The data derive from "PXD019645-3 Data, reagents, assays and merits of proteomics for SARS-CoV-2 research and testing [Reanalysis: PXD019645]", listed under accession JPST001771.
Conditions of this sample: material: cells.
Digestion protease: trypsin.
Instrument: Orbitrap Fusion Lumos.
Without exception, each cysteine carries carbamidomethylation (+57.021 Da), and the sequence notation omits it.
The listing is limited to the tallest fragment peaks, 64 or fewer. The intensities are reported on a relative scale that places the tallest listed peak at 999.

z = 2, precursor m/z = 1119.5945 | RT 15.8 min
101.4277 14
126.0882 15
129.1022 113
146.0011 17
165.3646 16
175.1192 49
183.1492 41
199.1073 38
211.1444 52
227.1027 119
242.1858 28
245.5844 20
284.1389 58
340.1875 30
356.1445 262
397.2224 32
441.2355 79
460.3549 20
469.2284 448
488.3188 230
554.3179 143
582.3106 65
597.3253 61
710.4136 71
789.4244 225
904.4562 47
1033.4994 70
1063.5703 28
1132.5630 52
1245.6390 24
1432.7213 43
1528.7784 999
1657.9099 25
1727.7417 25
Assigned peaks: 1528.78 y12, 469.23 b4, 356.14 PEE internal, 488.32 y4, 789.42 y6, 554.32 a5, 227.10 PE internal, 441.24 a4, 710.41 b6, 1033.50 y8, 582.31 b5, 597.33 PEELK internal, 284.14 PW internal, 1132.56 y9, 211.14 b2, 175.12 y1, 904.46 y7, 1432.72 b12-17, 183.15 a2, 199.11 PE-28 internal, 397.22 PWL internal, 340.19 b3, 242.19 LK internal, 1245.64 y10
Proposed sequence: IPEELKPWLVEDWDLVTR (prob. 99%)
Chemical formula: C105H160N24O30
Calculated mass: 2237.1732 Da
Share of listed intensity explained: 92%
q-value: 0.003
Neutral mass: 2237.174 Da
Stretches of unproven order: I1-P2, P7-W8, W13-D14, L15-T17